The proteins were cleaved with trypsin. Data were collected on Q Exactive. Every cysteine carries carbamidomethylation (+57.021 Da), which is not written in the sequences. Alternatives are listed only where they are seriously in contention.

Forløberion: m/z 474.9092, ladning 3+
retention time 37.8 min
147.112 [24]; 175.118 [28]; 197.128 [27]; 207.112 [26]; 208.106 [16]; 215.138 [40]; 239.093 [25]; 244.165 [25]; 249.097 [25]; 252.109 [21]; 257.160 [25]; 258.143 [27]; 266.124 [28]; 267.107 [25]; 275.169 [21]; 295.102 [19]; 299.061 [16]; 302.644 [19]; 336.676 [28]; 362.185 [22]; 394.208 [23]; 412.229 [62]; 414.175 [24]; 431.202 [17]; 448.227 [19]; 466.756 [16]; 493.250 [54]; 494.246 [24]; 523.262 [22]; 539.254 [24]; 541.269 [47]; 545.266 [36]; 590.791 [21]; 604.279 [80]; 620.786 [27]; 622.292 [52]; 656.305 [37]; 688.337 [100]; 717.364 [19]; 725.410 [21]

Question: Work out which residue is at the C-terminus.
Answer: K (lysine).

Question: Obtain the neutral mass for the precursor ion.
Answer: 1421.706 Da = 3 × (m/z − 1.00728).

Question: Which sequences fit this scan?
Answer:
  ELHNQLFEHQK, probability 0.99

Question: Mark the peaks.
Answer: 688.337 y(5); 604.279 b(5)-H2O; 412.229 y(3); 493.250 internal LHNQ; 622.292 b(5); 541.269 y(4); 215.138 a(2); 266.124 internal HQ; 258.143 y(2)-NH3; 257.160 y(2)-H2O; 267.107 internal EH; 249.097 internal EH-H2O; 414.175 internal FEH; 147.112 y(1); 523.262 y(4)-H2O; 362.185 b(3)-H2O; 590.791 y(9)(2+); 275.169 y(2); 252.109 internal HN; 717.364 b(6)-H2O; 302.644 b(5)-H2O(2+)

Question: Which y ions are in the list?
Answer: y1, y2, y3, y4, y5 and y9.

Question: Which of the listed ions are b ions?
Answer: b5.